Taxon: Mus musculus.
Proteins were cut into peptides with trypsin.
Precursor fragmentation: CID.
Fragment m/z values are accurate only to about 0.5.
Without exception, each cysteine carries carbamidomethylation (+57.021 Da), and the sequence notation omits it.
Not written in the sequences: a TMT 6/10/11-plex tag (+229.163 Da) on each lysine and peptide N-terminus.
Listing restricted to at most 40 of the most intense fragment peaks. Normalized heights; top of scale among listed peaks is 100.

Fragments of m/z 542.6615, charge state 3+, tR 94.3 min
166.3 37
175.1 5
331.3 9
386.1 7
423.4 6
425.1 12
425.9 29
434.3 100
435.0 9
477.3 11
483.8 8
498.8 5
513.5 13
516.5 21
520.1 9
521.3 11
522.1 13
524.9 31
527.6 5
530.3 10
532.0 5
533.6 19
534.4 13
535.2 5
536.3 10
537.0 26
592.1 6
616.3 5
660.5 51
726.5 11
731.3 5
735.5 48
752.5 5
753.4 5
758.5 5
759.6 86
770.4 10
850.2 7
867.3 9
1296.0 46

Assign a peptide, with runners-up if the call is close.
GLLFVPPNIDRR, secure, 99%

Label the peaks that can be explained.
166.3 [y2^2]; 175.1 [y1]; 331.3 [y2]; 386.1 [y6^2]; 434.3 [y7^2]; 477.3 [b7^2]; 483.8 [y8^2]; 513.5 [b3]; 537.0 [parent-H2O^3]; 660.5 [b4]; 726.5 [b11^2]; 752.5 [y6-H2O]; 753.4 [y6-NH3]; 759.6 [b5]; 770.4 [y6]; 867.3 [y7]; 1296.0 [b10]

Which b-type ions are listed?
b3, b4, b5, b7, b10 and b11.

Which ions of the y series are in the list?
y1, y2, y6, y7 and y8.

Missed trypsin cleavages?
Cleavage was missed after R11, for a total of 1.